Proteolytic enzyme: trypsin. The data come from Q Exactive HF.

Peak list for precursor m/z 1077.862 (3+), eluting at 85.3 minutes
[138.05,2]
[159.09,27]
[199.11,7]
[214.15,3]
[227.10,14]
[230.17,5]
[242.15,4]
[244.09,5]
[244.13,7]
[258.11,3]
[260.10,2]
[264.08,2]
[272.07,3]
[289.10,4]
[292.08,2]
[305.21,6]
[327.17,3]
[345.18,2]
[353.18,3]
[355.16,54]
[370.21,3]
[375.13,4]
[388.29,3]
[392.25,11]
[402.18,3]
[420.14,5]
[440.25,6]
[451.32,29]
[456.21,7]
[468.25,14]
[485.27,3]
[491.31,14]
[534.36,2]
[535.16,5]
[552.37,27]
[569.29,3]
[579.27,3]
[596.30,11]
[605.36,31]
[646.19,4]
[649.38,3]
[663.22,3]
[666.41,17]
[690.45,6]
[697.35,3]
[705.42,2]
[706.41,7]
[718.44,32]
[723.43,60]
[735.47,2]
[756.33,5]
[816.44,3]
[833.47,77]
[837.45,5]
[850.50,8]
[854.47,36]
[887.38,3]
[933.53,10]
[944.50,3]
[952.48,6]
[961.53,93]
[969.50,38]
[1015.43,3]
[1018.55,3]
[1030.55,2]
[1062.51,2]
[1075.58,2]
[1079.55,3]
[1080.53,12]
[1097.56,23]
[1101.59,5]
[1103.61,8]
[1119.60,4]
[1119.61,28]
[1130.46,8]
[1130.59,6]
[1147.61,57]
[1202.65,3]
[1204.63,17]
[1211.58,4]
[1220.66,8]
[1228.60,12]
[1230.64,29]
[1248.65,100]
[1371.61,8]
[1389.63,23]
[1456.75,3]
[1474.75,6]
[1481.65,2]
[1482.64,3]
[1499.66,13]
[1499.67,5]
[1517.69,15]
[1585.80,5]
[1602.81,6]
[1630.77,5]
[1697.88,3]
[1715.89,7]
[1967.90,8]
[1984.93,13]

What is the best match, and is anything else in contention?
(+304.21)-SVNLDQWTPEQIQC(+57.02)MQDMGNTK(+304.21) - secure, 99%

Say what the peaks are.
159.09 is imm. W, 199.11 is TP internal, 214.15 is QI-CO internal, 227.10 is PE internal, 242.15 is QI internal, 244.09 is DQ internal, 258.11 is EQ internal, 264.08 is C(+57.02)M-CO internal, 289.10 is QC(+57.02) internal, 292.08 is C(+57.02)M internal, 305.21 is tag ion, 355.16 is PEQ internal, 370.21 is QIQ internal, 375.13 is MQD internal, 392.25 is b1, 402.18 is IQC(+57.02) internal, 420.14 is QC(+57.02)M internal, 451.32 is y1, 456.21 is TPEQ internal, 468.25 is PEQI internal, 491.31 is b2, 534.36 is y2-H2O, 535.16 is C(+57.02)MQD internal, 552.37 is y2, 596.30 is PEQIQ internal, 605.36 is b3, 649.38 is y3-NH3, 666.41 is y3, 690.45 is a4, 705.42 is y4-H2O, 706.41 is y4-NH3, 718.44 is b4, 723.43 is y4, 756.33 is PEQIQC(+57.02) internal, 816.44 is b5-NH3, 833.47 is b5, 837.45 is y5-NH3, 854.47 is y5, 933.53 is a6, 944.50 is b6-NH3, 952.48 is y6-NH3, 961.53 is b6, 969.50 is y6, 1079.55 is y7-H2O, 1080.53 is y7-NH3, 1097.56 is y7, 1119.61 is a7, 1130.59 is b7-NH3, 1147.61 is b7, 1211.58 is y8-NH3, 1220.66 is a8, 1228.60 is y8, 1230.64 is b8-H2O, 1248.65 is b8, 1371.61 is y9-NH3, 1456.75 is b10-H2O, 1474.75 is b10, 1499.66 is y10-NH3, 1602.81 is b11, 1697.88 is b12-H2O, 1715.89 is b12

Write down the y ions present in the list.
y1, y2, y3, y4, y5, y6, y7 and y8.

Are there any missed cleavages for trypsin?
Missed sites: 0.

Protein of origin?
Small ArfGAP 1 (Smap1, A0ABK0L9X6), residues 174 to 195.

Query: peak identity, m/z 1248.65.
For m/z 1248.65, the assignment is b8: the first 8 residues (SVNLDQWT), charge 1+.